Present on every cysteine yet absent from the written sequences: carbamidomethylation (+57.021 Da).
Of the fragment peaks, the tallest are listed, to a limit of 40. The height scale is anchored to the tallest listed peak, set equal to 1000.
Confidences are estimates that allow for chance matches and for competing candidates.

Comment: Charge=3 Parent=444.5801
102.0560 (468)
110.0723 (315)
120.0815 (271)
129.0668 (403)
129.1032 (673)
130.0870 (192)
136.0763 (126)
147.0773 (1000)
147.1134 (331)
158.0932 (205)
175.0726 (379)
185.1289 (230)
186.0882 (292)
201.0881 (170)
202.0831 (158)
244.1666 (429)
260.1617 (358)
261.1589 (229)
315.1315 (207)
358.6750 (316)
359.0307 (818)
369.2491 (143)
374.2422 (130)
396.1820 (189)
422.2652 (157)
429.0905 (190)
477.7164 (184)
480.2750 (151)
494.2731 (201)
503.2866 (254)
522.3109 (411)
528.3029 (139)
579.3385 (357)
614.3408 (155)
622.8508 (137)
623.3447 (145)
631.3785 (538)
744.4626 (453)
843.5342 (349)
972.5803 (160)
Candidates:
* SSNAEVIKELNK (99%)
Precursor mass error: +6.9 ppm
Stretches of unproven order: none
Fragment annotation:
* 102.0560 = immonium E
* 129.1032 = y1-H2O
* 130.0870 = y1-NH3
* 147.0773 = a2
* 147.1134 = y1
* 158.0932 = int(NA-CO)
* 175.0726 = b2
* 186.0882 = int(NA)
* 201.0881 = int(AE)
* 202.0831 = int(SN)
* 261.1589 = y2
* 315.1315 = int(NAE)
* 374.2422 = y3
* 422.2652 = y7++
* 503.2866 = y4
* 522.3109 = y9++
* 579.3385 = y10++
* 614.3408 = y11-NH3++
* 622.8508 = y11++
* 631.3785 = y5
* 744.4626 = y6
* 843.5342 = y7
* 972.5803 = y8

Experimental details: The biological source of the sample is Homo sapiens. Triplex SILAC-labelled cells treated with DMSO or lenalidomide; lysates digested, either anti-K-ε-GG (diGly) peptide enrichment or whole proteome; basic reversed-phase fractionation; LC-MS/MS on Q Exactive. Sample details: extract: whole proteome; method: triplex SILAC (light/medium/heavy), basic reversed-phase fractionation, Q Exactive; silac mix: light DMSO, medium lenalidomide 1 uM, heavy lenalidomide 10 uM; fraction: 15. Enzyme used for proteolysis: trypsin. How were the ions fragmented? By HCD.